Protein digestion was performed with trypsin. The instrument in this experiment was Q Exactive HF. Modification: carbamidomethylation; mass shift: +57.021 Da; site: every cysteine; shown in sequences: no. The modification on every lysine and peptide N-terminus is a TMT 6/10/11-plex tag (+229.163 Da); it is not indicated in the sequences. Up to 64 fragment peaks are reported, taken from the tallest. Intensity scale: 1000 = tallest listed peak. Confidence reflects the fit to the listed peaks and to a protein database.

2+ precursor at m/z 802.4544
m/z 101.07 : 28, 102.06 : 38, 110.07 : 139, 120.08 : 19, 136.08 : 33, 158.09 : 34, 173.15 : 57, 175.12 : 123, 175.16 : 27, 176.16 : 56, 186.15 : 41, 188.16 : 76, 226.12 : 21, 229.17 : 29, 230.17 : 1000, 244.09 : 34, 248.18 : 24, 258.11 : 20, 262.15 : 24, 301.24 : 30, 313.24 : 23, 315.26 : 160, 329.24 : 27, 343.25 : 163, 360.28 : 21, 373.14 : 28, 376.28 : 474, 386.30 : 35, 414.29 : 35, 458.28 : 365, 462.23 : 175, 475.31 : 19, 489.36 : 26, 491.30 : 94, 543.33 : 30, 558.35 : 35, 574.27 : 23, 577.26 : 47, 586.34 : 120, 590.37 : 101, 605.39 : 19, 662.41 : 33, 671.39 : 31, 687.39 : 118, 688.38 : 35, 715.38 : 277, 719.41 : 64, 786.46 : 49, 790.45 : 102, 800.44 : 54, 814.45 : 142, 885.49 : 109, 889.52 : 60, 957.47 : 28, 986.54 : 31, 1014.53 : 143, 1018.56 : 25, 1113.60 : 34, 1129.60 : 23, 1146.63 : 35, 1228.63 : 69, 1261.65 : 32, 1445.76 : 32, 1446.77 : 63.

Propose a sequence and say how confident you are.
LDQEVAEVDK (confident, 99%)

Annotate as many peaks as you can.
101.07: immonium Q
102.06: immonium E
230.17: cleaved tag
244.09: int. DQ
258.11: int. QE
315.26: a1
343.25: b1
373.14: int. DQE
376.28: y1
458.28: b2
491.30: y2
558.35: a3
586.34: b3
590.37: y3
687.39: a4
715.38: b4
719.41: y4
786.46: a5
790.45: y5
814.45: b5
885.49: b6
889.52: y6
986.54: a7
1014.53: b7
1018.56: y7
1113.60: b8
1129.60: y8-17
1146.63: y8
1228.63: b9
1261.65: y9
Likely interfering peptide: IAEQELLDASER, 2+, precursor 801.93. Ions: y1 175.12, b2 414.29, y4 462.23, b3 543.33, y5 577.26, b4 671.39, b5 800.44